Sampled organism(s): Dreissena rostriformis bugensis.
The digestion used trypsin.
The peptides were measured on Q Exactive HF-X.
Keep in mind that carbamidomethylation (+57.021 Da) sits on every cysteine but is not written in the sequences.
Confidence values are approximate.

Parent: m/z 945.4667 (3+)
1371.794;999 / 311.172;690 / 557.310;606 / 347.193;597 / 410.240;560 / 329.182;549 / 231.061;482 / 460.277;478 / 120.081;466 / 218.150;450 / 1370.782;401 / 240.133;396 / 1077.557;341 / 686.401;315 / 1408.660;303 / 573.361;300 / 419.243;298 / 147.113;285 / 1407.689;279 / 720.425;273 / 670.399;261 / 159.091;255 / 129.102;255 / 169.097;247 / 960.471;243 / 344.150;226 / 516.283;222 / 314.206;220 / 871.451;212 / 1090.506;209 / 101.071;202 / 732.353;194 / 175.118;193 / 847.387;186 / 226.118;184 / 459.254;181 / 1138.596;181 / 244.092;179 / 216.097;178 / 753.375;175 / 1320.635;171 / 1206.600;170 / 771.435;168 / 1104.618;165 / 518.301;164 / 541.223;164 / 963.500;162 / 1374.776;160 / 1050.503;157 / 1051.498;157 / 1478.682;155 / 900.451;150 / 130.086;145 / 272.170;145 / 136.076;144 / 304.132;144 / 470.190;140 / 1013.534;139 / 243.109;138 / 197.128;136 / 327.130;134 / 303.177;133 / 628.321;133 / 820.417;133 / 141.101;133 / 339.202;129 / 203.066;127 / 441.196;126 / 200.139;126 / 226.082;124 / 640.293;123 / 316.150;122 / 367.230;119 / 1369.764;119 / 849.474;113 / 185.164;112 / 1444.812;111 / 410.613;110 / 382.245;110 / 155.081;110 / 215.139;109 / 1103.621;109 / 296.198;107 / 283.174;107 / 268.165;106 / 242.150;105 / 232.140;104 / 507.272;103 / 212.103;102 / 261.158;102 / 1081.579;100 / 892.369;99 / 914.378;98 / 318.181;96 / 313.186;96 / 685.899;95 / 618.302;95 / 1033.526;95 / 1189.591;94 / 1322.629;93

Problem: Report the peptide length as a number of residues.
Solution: 26 residues in total.

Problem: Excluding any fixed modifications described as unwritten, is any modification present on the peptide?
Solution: The answer is no.

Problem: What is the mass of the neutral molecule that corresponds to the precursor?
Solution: (m/z − 1.00728) × 3 = 2833.378 Da.

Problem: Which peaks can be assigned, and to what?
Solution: 147.113 is y1 | 218.150 is y2 | 347.193 is y3 | 460.277 is y4 | 573.361 is y5 | 720.425 is y6 | 849.474 is y7 | 963.500 is y8 | 1077.557 is y9 | 1206.600 is y10 | 1320.635 is y11 | 1407.689 is y12 | 231.061 is b2 | 344.150 is b3 | 441.196 is b4 | 753.375 is b8 | 900.451 is b9 | 1013.534 is b10 | 129.102 is y1-H2O | 130.086 is y1-NH3 | 200.139 is y2-H2O | 329.182 is y3-H2O | 1189.591 is y10-NH3 | 203.066 is a2 | 316.150 is a3 | 240.133 is int(PAA) | 242.150 is int(AAV) | 311.172 is int(PAAA) | 313.186 is int(AAAV) | 318.181 is int(AVF) | 410.240 is int(PAAAV) | 557.310 is int(PAAAVF) | 101.071 is Imm-Q | 120.081 is Imm-F

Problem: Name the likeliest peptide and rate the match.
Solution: DDIPAAAVFLTNQASNENNEFLIEAK (0.99)

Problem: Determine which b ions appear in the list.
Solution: b2, b3, b4, b8, b9 and b10.